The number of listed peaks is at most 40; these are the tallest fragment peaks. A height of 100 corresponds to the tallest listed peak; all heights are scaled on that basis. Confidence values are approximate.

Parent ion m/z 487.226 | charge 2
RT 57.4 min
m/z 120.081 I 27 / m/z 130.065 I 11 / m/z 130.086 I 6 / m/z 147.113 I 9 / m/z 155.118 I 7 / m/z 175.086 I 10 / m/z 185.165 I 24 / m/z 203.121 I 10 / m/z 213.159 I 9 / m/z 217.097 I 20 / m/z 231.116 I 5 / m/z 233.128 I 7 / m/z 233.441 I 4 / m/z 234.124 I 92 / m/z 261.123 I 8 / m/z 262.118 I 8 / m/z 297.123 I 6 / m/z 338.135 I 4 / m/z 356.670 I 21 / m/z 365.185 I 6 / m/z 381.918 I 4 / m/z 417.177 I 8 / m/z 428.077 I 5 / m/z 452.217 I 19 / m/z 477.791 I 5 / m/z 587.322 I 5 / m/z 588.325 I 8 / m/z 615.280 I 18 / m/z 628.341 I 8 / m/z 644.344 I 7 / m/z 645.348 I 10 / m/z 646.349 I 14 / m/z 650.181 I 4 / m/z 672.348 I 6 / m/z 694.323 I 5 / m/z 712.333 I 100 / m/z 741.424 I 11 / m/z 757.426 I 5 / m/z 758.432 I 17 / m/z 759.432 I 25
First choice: NFPYSSMK [99%]
Elemental formula: C44H64N10O13S; Intensity explained: 57%; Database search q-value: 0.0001; Source protein: aspartate-semialdehyde dehydrogenase (CHLRE_09g389689v5, A8J173); Protein positions: 57-64; Protein's organism: Chlamydomonas reinhardtii; Order not fixed by the main ion series: N1-F2, S6-M7
Explained peaks: 120.081 imm(F); 130.086 y1-17; 147.113 y1; 233.128 int(PY-28); 234.124 a2; 261.123 int(PY); 262.118 b2; 338.135 int(YSS); 356.670 y6^2; 365.185 y3; 452.217 y4; 615.280 y5; 694.323 y6-18; 712.333 y6

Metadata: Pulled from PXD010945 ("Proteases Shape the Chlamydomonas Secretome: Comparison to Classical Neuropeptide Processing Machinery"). The sample under study is from Chlamydomonas reinhardtii. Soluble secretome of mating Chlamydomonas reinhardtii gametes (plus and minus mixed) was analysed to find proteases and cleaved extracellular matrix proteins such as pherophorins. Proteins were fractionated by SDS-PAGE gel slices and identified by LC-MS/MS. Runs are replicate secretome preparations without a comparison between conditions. The sample: material: soluble secretome of mating gametes; extract: SDS-PAGE gel slice, tryptic digest. The proteins were cleaved with trypsin. MS used: Orbitrap Fusion.